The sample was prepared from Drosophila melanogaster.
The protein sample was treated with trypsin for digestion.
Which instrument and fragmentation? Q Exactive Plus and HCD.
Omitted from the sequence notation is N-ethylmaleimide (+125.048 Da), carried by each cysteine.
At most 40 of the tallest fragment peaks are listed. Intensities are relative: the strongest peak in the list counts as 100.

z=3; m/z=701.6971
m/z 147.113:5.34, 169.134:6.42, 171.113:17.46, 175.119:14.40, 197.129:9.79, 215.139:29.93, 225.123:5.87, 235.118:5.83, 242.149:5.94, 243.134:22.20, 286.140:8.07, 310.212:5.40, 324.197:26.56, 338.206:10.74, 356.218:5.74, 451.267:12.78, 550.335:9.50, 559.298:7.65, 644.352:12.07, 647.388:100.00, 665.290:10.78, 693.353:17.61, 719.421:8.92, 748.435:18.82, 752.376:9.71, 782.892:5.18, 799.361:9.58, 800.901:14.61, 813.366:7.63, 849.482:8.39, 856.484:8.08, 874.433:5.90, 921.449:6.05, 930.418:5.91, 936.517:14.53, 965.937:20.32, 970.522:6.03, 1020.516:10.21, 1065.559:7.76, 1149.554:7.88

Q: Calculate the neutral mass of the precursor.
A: 2102.069 Da [(m/z − 1.00728) × 3].

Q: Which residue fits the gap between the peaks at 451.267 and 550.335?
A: The gap is 99.068, which matches valine (V), residue mass 99.068.

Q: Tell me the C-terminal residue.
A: The residue is arginine (R).

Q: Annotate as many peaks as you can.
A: 175.119 y1 | 451.267 y3 | 550.335 y4 | 647.388 y5 | 324.197 y5++ | 748.435 y6 | 849.482 y7 | 936.517 y8 | 1065.559 y9 | 752.376 y13++ | 800.901 y14++ | 874.433 y15++ | 243.134 b2 | 356.218 b3 | 225.123 b2-H2O | 338.206 b3-H2O | 921.449 b8-H2O | 1020.516 b9-H2O | 1149.554 b10-H2O | 215.139 a2 | 169.134 internal PV-CO | 197.129 internal PV | 235.118 internal PH | 310.212 internal PVL | 665.290 internal PHDSVE

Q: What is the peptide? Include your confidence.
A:
1. ELIFPHDSVESTTPVLYR (confidence 0.99)

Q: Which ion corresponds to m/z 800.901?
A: The peak at m/z 800.901 is assigned to y14++, which represents the last 14 residues (PHDSVESTTPVLYR), charge 2+.

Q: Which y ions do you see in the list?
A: y1, y3, y4, y5, y6, y7, y8, y9, y13, y14 and y15.

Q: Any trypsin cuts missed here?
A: No missed cleavages.